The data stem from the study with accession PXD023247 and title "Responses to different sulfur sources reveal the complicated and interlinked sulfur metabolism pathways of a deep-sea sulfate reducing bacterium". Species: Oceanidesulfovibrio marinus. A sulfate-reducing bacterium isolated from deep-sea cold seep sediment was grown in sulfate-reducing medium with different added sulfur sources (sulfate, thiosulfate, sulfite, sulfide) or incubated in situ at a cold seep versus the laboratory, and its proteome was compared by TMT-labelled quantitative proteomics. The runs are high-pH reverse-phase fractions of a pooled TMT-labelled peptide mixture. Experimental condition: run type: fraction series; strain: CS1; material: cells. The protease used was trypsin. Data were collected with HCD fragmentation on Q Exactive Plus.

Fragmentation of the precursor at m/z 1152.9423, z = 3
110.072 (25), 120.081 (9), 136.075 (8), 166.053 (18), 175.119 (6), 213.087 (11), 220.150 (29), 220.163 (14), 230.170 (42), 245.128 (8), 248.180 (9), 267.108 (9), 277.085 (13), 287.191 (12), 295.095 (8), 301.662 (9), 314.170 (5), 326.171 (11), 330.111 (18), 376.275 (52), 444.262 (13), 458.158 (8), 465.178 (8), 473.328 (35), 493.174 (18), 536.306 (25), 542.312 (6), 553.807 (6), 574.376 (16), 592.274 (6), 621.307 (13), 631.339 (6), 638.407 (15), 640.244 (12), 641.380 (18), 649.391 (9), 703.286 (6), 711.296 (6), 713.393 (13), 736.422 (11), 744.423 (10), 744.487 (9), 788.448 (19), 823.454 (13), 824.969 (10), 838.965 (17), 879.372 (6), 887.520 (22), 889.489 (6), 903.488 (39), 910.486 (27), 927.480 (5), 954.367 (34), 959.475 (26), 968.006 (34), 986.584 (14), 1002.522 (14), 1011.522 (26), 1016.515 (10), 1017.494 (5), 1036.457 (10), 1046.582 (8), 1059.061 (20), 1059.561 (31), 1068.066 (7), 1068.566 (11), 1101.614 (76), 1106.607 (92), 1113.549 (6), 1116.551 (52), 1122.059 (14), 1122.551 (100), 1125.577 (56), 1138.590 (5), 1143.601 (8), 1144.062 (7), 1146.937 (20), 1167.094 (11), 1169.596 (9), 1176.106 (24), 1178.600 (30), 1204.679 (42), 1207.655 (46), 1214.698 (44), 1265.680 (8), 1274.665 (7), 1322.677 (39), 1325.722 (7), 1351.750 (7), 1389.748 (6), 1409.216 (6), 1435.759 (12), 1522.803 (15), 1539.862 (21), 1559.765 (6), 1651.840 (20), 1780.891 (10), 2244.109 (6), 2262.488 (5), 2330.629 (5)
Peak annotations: 110.072 = H immonium; 120.081 = F immonium; 230.170 = tag ion; 267.108 = int(HE); 287.191 = b1; 314.170 = int(VVD); 326.171 = int(DLP); 376.275 = y1; 536.306 = y2; 542.312 = b4; 553.807 = y8²⁺; 592.274 = int(PLDHE); 641.380 = b5; 649.391 = y3; 736.422 = y4; 788.448 = b6; 823.454 = y5; 838.965 = b14²⁺; 887.520 = b7; 903.488 = b15²⁺; 910.486 = y6; 959.475 = y15²⁺; 968.006 = b16²⁺; 986.584 = b8; 1002.522 = b17-H2O²⁺; 1011.522 = b17²⁺; 1059.061 = b18-H2O²⁺; 1059.561 = b18-H2O²⁺+i; 1068.066 = b18²⁺; 1068.566 = b18²⁺+i; 1101.614 = b9; 1106.607 = y8; 1113.549 = y18-NH3²⁺; 1122.059 = y18²⁺; 1125.577 = b19²⁺; 1146.937 = parent-H2O³⁺; 1167.094 = b20-H2O²⁺; 1169.596 = y19-H2O²⁺; 1176.106 = b20²⁺; 1178.600 = y19²⁺; 1207.655 = y9; 1214.698 = b10; 1322.677 = y10; 1435.759 = y11; 1522.803 = y12; 1539.862 = b13; 1651.840 = y13; 1780.891 = y14
Proposed peptide: [TMT6plex]-GPGTVFVVDLPLDHEESIDTPVSSSIC[Carbamidomethyl]K[TMT6plex] (prob. 0.99)
Elemental formula: C147[13C]8H248N34[15N]2O50S
Matched intensity: 61%
Cleavages seen: 22 of 27
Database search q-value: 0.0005
Measured neutral mass: 3455.805 Da
Residues whose order the peaks leave open: P2-T4, P11-D13, P21-V22